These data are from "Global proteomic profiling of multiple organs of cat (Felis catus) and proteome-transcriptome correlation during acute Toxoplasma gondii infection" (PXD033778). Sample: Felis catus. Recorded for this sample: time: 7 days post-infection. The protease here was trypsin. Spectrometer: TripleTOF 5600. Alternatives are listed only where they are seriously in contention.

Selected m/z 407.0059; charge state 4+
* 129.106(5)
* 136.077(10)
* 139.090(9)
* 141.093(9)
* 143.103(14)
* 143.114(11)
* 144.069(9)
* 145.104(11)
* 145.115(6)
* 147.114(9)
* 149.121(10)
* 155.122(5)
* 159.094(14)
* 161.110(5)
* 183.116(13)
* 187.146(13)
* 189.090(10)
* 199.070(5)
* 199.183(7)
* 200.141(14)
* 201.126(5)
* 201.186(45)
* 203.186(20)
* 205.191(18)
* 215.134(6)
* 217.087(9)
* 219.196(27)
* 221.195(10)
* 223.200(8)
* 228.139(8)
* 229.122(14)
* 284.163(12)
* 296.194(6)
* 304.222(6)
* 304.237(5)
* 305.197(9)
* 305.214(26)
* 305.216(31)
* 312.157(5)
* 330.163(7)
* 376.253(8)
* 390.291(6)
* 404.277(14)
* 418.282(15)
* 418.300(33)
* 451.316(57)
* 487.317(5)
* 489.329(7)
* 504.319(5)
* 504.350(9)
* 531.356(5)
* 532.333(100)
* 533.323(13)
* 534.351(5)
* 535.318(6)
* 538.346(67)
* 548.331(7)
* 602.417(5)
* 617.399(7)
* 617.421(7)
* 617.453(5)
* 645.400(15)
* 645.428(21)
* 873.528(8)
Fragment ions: 330.16 [int LDT], 418.30 [b1], 451.32 [y1], 504.35 [a2], 532.33 [b2], 538.35 [y2], 617.42 [a3], 645.43 [b3], 873.53 [b5]
Suggested sequence: (itraq8)-LNILDTLSK(itraq8)
Match confidence: near certain
PTMs: an iTRAQ 8-plex tag on the N-terminus and an iTRAQ 8-plex tag on K9; Elemental formula: C59[13C]14H129N17[15N]2O21; Intensity explained: 34%; Bonds covered: 6 of 8; Protein: 26S proteasome non-ATPase regulatory subunit 2 (PSMD2, A0ABI7YNY0); Position in protein: 689-697